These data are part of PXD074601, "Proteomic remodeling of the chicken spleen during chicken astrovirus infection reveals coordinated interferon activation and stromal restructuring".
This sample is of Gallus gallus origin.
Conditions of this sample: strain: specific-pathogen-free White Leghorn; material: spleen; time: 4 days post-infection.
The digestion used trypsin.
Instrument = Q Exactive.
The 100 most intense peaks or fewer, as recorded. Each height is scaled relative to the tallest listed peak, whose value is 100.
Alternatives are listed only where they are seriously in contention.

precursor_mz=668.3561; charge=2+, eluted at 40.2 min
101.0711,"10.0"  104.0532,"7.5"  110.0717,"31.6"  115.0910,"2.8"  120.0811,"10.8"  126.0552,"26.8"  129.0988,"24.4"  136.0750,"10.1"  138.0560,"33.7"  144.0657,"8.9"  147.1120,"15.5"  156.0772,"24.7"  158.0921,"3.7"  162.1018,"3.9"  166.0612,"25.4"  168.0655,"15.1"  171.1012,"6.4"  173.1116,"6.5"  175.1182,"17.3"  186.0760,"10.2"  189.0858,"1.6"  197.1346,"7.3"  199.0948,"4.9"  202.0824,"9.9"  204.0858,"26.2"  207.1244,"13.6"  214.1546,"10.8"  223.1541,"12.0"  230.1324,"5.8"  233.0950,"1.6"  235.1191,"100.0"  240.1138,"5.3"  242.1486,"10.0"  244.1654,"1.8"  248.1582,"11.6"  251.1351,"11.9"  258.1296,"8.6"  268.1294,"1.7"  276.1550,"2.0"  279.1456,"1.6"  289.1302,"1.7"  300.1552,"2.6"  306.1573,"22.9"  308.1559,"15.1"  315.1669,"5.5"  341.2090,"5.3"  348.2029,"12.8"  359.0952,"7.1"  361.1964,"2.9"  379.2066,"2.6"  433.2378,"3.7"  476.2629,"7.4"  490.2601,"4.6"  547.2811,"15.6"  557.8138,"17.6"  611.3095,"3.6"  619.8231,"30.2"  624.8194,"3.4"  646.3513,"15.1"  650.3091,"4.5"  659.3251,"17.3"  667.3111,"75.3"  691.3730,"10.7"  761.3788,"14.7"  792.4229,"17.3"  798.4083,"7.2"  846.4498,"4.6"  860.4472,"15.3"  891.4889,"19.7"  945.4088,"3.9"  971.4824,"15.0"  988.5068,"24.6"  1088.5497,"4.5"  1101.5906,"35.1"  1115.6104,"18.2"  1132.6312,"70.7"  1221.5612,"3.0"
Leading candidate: PHIQVDVGGGQTK
How sure: very high, 99%
Chemical formula: C57H94N18O19 | Error: +2.5 ppm | Share of listed intensity explained: 37% | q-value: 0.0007 | Protein's organism: Gallus gallus | Observed mass: 1334.698 Da | Order not shown by the fragments: G10-Q11
Peak labels:
m/z 235.1191: b2
m/z 1101.5906: y11
m/z 110.0717: Imm-H
m/z 619.8231: y12++
m/z 988.5068: y10
m/z 547.2811: y6
m/z 147.1120: y1
m/z 860.4472: y9
m/z 646.3513: y7
m/z 971.4824: y10-NH3
m/z 761.3788: y8
m/z 207.1244: a2
m/z 348.2029: b3
m/z 248.1582: y2
m/z 101.0711: Imm-Q
m/z 476.2629: b4
m/z 315.1669: y7-NH3++
m/z 846.4498: b8
m/z 490.2601: y5
m/z 1088.5497: b11
m/z 433.2378: y4
m/z 611.3095: y12-NH3++
m/z 379.2066: int. HIQ